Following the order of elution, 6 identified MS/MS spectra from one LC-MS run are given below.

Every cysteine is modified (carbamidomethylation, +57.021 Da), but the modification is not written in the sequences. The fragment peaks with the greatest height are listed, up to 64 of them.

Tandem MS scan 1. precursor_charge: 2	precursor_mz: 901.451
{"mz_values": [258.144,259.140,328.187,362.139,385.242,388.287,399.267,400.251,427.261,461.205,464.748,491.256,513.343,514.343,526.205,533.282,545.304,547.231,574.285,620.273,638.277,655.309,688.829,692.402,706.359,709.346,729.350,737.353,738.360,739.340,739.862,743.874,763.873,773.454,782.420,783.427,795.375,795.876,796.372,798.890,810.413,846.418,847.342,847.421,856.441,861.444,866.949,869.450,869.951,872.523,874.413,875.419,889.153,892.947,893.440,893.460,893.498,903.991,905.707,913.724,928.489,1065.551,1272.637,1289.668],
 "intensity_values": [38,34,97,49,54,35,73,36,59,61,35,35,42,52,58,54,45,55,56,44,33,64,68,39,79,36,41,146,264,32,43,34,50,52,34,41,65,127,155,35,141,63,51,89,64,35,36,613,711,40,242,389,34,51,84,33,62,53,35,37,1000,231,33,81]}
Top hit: VIDVM[Oxidation]YHPSNNELVR
Confidence: 0.90
Ion assignments: 328.19 b3; 362.14 internal DVM[Oxidation]; 427.26 b4; 464.75 y8^2+; 533.28 y9^2+; 547.23 internal VM[Oxidation]YH; 574.29 b5; 655.31 internal PSNNEL; 729.35 y12-NH3^2+; 737.35 b6; 795.38 y13^2+; 810.41 b7-CH4SO; 846.42 a7; 869.45 parent-CH4SO^2+; 869.95 parent-CH4SO^2+ isotope; 874.41 b7; 892.95 parent-NH3^2+; 928.49 y8; 1065.55 y9

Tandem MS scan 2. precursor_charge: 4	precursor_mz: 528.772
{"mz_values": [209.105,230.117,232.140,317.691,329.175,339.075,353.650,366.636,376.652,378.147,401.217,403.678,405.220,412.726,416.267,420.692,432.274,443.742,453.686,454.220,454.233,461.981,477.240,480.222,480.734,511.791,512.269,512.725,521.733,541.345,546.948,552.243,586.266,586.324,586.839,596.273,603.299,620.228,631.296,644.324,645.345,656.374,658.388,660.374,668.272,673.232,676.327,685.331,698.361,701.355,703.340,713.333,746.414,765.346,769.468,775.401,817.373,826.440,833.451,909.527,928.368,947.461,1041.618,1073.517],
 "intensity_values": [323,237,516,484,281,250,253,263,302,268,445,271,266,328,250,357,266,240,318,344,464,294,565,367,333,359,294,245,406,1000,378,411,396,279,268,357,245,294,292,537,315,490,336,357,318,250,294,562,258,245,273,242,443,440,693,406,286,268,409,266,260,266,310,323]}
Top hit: YGHDLVADAESGKLDPVIGR
Confidence: 0.90
Ion assignments: 232.14 y2; 541.35 y5; 586.27 b5; 656.37 y6; 685.33 b6; 769.47 y7; 1041.62 y10

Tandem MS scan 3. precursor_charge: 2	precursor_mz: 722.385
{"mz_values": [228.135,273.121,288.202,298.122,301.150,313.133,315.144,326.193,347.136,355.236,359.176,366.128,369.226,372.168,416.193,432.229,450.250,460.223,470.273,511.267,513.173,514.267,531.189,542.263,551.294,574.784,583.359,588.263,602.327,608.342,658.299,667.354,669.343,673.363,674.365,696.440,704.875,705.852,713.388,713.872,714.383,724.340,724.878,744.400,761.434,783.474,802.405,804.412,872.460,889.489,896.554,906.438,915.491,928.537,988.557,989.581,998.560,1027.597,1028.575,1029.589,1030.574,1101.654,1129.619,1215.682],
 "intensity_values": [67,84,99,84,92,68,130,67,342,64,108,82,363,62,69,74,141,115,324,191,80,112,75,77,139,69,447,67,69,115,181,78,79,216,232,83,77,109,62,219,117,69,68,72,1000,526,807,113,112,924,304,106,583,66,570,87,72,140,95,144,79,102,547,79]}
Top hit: GNGTSMISLITPPR
Confidence: 0.99
Ion assignments: 273.12 internal NGT; 369.23 y3; 470.27 y4; 531.19 b6-NH3; 583.36 y5; 608.34 y11^2+; 696.44 y6; 713.39 parent-H2O^2+; 713.87 parent-NH3^2+; 783.47 y7; 896.55 y8; 1027.60 y9; 1215.68 y11
Likely interfering peptide: WQTLIEAQADIR [z=2] - 288.20 y2; 315.14 b2; 416.19 b3; 602.33 y5; 673.36 y6; 802.41 y7; 915.49 y8; 1028.58 y9; 1129.62 y10

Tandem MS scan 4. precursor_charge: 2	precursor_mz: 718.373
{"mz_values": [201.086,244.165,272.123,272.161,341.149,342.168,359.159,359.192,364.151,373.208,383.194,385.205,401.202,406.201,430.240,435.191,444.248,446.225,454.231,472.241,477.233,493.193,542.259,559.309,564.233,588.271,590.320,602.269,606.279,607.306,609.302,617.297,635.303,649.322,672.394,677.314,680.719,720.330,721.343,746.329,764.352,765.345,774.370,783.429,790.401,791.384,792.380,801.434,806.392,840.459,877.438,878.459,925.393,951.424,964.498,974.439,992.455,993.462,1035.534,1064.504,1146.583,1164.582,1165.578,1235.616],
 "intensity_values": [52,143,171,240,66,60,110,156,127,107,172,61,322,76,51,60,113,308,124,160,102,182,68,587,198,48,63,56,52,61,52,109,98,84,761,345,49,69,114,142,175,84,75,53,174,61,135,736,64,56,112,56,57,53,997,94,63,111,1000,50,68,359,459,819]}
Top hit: SIAEAYEILSDPK
Confidence: 0.99
Ion assignments: 201.09 internal AE; 244.17 y2; 272.12 internal AEA; 272.16 b3; 342.17 y3-NH3; 359.19 y3; 364.15 internal EAY; 373.21 a4; 383.19 b4-H2O; 401.20 b4; 406.20 internal YEI; 435.19 internal AEAY; 444.25 a5; 446.23 y4; 454.23 b5-H2O; 472.24 b5; 477.23 internal AYEI; 493.19 internal EAYE; 559.31 y5; 607.31 a6; 609.30 y11-H2O^2+; 617.30 b6-H2O; 635.30 b6; 672.39 y6; 746.33 b7-H2O; 764.35 b7; 783.43 y7-H2O; 801.43 y7; 877.44 b8; 964.50 y8; 1035.53 y9; 1164.58 y10; 1165.58 y10 isotope; 1235.62 y11

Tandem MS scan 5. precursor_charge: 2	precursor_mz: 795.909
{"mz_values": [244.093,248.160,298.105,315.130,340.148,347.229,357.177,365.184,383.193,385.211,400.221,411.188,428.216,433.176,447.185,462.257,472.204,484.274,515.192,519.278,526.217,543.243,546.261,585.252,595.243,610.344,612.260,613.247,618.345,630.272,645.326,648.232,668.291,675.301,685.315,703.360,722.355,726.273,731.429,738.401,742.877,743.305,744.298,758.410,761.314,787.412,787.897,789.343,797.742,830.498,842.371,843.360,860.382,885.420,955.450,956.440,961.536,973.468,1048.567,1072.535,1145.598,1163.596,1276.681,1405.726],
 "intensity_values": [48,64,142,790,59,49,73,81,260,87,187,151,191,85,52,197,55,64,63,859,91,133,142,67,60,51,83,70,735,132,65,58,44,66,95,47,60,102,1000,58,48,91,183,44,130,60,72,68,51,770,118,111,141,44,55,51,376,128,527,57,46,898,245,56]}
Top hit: ANEIDSMVLVGDVTK
Confidence: 0.99
Ion assignments: 244.09 internal NE; 248.16 y2; 298.11 b3-NH3; 315.13 b3; 347.23 y3; 357.18 internal NEI; 385.21 internal LVGD; 400.22 a4; 411.19 b4-NH3; 428.22 b4; 433.18 internal DSMV; 462.26 y4; 472.20 internal NEID; 519.28 y5; 526.22 b5-NH3; 543.24 b5; 612.26 b6-H2O; 613.25 b6-NH3; 618.35 y6; 630.27 b6; 703.36 y13^2+; 731.43 y7; 743.31 b7-H2O; 761.31 b7; 830.50 y8; 842.37 b8-H2O; 843.36 b8-NH3; 860.38 b8; 955.45 b9-H2O; 956.44 b9-NH3; 961.54 y9; 973.47 b9; 1048.57 y10; 1072.54 b10; 1145.60 y11-H2O; 1163.60 y11; 1276.68 y12; 1405.73 y13

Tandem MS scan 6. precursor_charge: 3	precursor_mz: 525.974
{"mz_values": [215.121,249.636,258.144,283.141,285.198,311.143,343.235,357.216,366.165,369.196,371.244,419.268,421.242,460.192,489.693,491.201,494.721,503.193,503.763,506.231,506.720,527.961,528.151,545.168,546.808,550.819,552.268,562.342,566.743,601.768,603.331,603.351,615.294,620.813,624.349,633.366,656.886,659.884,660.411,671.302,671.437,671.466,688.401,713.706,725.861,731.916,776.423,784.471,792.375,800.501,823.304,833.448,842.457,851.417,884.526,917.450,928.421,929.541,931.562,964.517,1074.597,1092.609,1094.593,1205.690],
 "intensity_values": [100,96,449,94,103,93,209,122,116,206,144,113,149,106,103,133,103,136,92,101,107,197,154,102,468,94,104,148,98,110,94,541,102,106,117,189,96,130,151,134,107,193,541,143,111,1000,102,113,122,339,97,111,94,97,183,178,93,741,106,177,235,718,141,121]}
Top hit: ISGLIYEEVRGVLK
Confidence: 0.99
Ion assignments: 258.14 b3; 546.81 y9^2+; 603.35 y10^2+; 659.88 y11^2+; 671.47 y6; 688.40 y12^2+; 731.92 y13^2+; 776.42 b7; 800.50 y7; 929.54 y8; 1074.60 y9-H2O; 1092.61 y9; 1205.69 y10

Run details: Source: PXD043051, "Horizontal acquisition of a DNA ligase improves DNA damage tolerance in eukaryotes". Species: Adineta vaga. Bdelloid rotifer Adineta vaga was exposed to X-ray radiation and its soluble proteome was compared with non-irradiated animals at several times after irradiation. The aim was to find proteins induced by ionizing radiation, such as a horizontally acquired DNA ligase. Soluble protein extraction by Dounce lysis, dialysis, FASP tryptic digestion, nanoUHPLC (C18 25 cm) on timsTOF Pro (Bruker) nanoLC-MS/MS. Conditions of this sample: material: whole animal soluble protein extract. Proteins were digested with trypsin. Measurements were performed with timsTOF Pro as the instrument.